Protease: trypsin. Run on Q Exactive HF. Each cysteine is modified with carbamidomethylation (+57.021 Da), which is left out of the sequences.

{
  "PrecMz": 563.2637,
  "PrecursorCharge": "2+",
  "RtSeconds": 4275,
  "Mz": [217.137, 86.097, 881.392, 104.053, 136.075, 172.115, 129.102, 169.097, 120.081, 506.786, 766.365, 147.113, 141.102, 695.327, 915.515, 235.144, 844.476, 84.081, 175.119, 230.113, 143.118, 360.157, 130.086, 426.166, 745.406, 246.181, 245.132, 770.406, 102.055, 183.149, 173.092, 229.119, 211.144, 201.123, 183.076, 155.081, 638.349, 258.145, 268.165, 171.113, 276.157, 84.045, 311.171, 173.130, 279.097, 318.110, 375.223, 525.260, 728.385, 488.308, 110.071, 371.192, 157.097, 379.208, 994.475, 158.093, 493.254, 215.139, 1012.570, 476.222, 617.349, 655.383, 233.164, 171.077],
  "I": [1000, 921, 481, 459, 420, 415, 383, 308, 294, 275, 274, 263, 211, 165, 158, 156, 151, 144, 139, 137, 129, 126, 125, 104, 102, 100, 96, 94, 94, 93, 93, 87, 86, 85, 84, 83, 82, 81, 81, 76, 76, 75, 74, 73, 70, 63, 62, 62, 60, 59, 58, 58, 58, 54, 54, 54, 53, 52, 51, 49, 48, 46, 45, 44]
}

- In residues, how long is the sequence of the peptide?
  Residue count: 10.

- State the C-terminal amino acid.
  Arginine [R].

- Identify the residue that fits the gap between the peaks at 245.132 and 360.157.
  Gap 115.025: aspartate (D), residue mass 115.027.

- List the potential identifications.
  MIDAMANFGR, 99%

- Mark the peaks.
  immonium L/I (86.097), immonium M (104.053), immonium F (120.081), y1-NH3 (158.093), y1 (175.119), internal ID-CO (201.123), a2 (217.137), internal ID (229.119), b2 (245.132), internal DAM (318.110), b3 (360.157), y3 (379.208), y4-NH3 (476.222), y4 (493.254), y6 (695.327), y7 (766.365), y8 (881.392), y9 (994.475)
Likely also present: IPAVQELVEK [z=2] - y1 (147.113), b2 (211.144), y2 (276.157), y3 (375.223), y4 (488.308), y5 (617.349), b6 (638.349), y6 (745.406), y7 (844.476), y8 (915.515), y9 (1012.570)